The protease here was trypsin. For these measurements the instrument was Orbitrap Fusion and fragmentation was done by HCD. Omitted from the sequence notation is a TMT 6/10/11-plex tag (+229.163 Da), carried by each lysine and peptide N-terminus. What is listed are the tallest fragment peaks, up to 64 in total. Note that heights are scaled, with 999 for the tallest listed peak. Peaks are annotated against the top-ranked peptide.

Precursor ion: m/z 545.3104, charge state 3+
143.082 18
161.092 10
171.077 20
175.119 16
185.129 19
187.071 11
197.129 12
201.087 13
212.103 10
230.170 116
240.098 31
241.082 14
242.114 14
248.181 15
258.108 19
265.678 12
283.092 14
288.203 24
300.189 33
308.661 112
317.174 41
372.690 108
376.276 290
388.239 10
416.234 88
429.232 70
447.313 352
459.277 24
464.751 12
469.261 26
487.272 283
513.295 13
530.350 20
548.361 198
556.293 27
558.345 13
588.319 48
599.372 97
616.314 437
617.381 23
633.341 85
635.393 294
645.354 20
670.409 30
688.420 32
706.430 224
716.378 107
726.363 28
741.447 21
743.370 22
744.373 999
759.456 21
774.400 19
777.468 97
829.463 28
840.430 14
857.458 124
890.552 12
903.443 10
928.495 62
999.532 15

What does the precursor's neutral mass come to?
1632.909 Da, i.e. (m/z − 1.00728) × 3.

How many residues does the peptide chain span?
A total of 12 residues.

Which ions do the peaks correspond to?
376.276 (y1) | 447.313 (y2) | 548.361 (y3) | 635.393 (y4) | 706.430 (y5) | 777.468 (y6) | 890.552 (y7) | 416.234 (b2) | 487.272 (b3) | 616.314 (b4) | 744.373 (b5) | 857.458 (b6) | 928.495 (b7) | 999.532 (b8) | 530.350 (y3-H2O) | 265.678 (y3-H2O++) | 617.381 (y4-H2O) | 688.420 (y5-H2O) | 759.456 (y6-H2O) | 469.261 (b3-H2O) | 726.363 (b5-H2O) | 840.430 (b6-NH3) | 388.239 (a2) | 459.277 (a3) | 588.319 (a4) | 716.378 (a5) | 829.463 (a6) | 143.082 (int. AA) | 185.129 (int. LA) | 201.087 (int. EA) | 240.098 (int. EQ-H2O) | 258.108 (int. EQ) | 230.170 (tag ion)

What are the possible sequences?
{"GEAEQLAASTAK": 0.99}

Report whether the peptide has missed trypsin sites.
No missed sites.

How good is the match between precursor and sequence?
Taking 545.3102 as the calculated m/z, the error equals +0.3 ppm.

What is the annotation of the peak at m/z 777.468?
m/z 777.468 is labelled y6, which refers to the last 6 residues (AASTAK), charge 1+.

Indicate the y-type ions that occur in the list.
y1, y2, y3, y4, y5, y6 and y7.